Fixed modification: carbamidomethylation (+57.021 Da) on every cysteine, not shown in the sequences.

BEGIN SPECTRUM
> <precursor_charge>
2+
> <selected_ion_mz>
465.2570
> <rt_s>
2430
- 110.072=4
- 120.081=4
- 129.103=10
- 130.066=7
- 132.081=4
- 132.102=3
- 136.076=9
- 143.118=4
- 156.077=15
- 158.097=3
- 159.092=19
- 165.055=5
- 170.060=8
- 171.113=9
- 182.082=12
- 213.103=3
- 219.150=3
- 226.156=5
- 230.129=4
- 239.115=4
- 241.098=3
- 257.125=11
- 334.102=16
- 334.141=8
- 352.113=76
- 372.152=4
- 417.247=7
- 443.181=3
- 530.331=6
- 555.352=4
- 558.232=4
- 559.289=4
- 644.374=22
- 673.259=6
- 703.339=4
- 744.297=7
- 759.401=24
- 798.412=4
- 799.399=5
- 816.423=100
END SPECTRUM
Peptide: IGDNLREL (high)
Modified residues: none | Elemental formula: C39H68N12O14 | Precursor error: +1.8 ppm | Matched intensity: 41% | Bonds covered: 6 of 7 | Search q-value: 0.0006 | Protein's organism: Homo sapiens | Neutral mass: 928.499 Da | Order taken from the database: R6-E7
Identified fragments: 132.102 y1, 143.118 a2, 171.113 b2, 417.247 y3, 530.331 y4, 644.374 y5, 759.401 y6, 798.412 b7, 799.399 y7-NH3, 816.423 y7

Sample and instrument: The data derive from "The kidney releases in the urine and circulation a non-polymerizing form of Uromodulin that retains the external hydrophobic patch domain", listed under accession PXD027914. Sample species: Homo sapiens. The sample: method: Orbitrap Fusion Lumos, chymotrypsin digest, EThcD. Proteins were cut into peptides with chymotrypsin. Peptide fragmentation: HCD.